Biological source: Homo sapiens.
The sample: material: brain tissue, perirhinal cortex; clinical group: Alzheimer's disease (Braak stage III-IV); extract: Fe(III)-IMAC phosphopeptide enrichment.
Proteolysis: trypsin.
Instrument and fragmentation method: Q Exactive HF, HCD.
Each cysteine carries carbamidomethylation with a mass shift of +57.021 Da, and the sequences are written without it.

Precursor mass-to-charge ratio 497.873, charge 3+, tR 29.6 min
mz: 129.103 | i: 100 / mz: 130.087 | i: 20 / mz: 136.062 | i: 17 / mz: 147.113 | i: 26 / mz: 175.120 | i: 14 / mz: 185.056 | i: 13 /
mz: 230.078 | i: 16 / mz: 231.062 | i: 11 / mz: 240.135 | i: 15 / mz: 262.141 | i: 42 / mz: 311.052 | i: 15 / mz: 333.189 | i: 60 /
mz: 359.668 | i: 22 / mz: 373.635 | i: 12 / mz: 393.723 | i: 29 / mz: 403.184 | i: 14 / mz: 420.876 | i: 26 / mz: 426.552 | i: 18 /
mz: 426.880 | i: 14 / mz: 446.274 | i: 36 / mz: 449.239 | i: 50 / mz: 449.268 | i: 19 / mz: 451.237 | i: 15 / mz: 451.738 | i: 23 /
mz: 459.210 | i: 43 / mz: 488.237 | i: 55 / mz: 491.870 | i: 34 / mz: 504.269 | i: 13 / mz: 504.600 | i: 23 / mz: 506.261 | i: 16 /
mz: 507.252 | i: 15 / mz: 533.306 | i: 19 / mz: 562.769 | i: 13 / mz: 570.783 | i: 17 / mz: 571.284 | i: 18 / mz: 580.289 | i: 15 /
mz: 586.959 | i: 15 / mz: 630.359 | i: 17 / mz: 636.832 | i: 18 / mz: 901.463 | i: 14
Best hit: QGS[Phospho]GRES[Phospho]PSLASR [90%]
Mods: phosphorylation on S3 and phosphorylation on S7
Calculated monoisotopic mass: 1490.5916 Da
Backbone bonds with an ion: 5 of 12
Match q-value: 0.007
Measured neutral mass: 1490.597 Da
Stretches of unproven order: Q1-S7, A11-S12
Annotated peaks:
y3 333.19
y4 446.27
p-H2O+++ 491.87
y5 533.31
y6 630.36
y1 175.12